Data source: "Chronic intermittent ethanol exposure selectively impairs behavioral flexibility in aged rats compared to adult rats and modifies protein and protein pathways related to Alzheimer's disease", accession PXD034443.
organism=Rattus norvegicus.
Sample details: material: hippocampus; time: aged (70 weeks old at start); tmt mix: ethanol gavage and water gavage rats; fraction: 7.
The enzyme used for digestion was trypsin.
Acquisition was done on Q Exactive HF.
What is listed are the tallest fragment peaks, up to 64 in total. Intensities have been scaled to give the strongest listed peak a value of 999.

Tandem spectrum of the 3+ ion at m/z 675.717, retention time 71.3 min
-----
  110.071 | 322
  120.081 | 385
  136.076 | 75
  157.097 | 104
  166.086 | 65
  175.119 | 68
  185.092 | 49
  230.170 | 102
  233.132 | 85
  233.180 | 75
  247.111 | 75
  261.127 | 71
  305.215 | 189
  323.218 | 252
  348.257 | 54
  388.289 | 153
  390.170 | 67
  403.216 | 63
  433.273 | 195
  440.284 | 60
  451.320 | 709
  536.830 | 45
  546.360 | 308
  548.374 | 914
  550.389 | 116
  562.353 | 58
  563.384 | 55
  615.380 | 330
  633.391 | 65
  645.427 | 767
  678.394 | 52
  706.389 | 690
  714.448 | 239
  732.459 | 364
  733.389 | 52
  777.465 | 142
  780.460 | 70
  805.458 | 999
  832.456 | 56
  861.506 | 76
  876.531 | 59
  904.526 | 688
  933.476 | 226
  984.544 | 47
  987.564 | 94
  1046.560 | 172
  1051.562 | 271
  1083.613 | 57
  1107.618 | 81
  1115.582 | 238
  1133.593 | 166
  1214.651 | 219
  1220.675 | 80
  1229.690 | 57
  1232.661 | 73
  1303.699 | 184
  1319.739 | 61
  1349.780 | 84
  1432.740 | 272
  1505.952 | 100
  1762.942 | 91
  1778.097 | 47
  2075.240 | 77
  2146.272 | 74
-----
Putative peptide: [+304.2071]-QIC[+57.0215]VVM[+15.9949]LESPPK[+304.2071] - very high, 99%
Formula: C77[13C]14H155N17[15N]4O25S2
Calculated mass: 2024.1296 Da
Explained intensity: 62%
Bonds covered: 11 of 11
Measured neutral mass: 2024.129 Da
Labelled peaks: 451.320: y1; 548.374: y2; 645.427: y3; 323.218: y3 2+; 732.459: y4; 861.506: y5; 433.273: b1; 546.360: b2; 706.389: b3; 805.458: b4; 904.526: b5; 1051.562: b6; 714.448: y4-H2O; 987.564: b6-CH4SO; 1229.690: b8-CH4SO; 678.394: a3; 777.465: a4; 876.531: a5; 157.097: int(SP-CO); 185.092: int(SP); 233.132: int(M[+15.9949]L-CO); 247.111: int(VM[+15.9949]); 261.127: int(M[+15.9949]L); 390.170: int(M[+15.9949]LE); 305.215: cleaved tag